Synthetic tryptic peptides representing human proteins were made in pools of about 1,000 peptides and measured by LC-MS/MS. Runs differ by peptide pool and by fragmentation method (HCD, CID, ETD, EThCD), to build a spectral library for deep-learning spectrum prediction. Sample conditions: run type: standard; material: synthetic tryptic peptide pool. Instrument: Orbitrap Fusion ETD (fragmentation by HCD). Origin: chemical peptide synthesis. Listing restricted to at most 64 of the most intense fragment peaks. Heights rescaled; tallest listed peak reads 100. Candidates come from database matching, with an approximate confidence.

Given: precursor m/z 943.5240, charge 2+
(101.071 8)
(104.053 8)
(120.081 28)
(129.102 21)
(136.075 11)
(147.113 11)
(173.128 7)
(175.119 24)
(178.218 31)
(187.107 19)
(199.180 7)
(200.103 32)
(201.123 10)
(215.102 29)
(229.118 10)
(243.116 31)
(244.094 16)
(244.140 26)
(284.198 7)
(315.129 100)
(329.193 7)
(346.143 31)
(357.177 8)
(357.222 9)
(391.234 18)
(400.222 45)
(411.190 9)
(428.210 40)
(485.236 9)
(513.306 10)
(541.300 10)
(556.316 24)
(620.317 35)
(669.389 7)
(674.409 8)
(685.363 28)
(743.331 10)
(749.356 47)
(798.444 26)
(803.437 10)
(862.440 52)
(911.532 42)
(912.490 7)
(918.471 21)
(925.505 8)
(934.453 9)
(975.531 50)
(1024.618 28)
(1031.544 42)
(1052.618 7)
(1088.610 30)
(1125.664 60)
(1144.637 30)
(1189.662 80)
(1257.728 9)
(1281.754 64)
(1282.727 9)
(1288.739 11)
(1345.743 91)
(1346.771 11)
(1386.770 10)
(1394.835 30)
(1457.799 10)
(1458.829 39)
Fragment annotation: 175.119 y1, 620.317 y6, 749.356 y7, 862.440 y8, 975.531 y9, 1088.610 y10, 1189.662 y11, 1288.739 y12, 244.094 b2, 357.177 b3, 798.444 b8, 911.532 b9, 1024.618 b10, 556.316 y6-CH4SO, 685.363 y7-CH4SO, 1125.664 y11-CH4SO, 101.071 a1, 284.198 internal ILG, 104.053 M immonium
Plausible peptides:
1. QDILGAVTLLLEGVM(+15.99)AAR - 0.90
2. QDILAGVTLLLEGVM(+15.99)AAR - 0.05
These differ by one swap of neighbours.
Mods: oxidation on M15
Matched intensity: 37%